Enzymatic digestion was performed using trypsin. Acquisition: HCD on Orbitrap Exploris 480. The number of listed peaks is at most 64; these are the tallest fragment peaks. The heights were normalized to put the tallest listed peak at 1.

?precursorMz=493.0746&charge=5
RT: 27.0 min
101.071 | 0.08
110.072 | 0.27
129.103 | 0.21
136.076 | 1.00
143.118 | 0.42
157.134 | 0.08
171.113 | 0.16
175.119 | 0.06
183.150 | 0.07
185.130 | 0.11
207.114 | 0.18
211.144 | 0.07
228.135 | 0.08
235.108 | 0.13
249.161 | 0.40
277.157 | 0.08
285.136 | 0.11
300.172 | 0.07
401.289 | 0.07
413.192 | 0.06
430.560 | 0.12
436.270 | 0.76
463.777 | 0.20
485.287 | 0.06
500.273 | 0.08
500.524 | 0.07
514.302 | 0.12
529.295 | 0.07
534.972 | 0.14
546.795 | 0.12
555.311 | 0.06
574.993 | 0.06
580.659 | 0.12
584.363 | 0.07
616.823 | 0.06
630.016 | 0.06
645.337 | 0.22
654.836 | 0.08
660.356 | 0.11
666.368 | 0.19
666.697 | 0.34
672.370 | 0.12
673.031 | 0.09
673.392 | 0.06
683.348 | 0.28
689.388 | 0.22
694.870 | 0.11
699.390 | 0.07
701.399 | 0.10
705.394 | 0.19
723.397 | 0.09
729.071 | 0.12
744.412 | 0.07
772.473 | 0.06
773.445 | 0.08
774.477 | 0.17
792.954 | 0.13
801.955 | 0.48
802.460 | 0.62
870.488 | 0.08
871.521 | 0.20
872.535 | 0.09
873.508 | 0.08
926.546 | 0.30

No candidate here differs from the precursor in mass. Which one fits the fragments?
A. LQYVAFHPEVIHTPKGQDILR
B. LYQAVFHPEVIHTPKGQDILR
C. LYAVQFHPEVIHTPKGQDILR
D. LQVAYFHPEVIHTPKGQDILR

Answer: C, LYAVQFHPEVIHTPKGQDILR. Matching b and y ions: 10 for A, 12 for B, 14 for C and 10 for D.

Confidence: very strong, 99%
Fragment matches: y1 175.119; y3 401.289; y6 701.399; y8 926.546; y8²⁺ 463.777; y9²⁺ 514.302; y14²⁺ 801.955; y14³⁺ 534.972; y15²⁺ 870.488; y15³⁺ 580.659; y17³⁺ 672.370; y18³⁺ 705.394; y19³⁺ 729.071; b2 277.157; y14-H2O²⁺ 792.954; a2 249.161; internal QFH 413.192; imm(Q) 101.071; imm(H) 110.072; imm(Y) 136.076; y14²⁺+i 802.460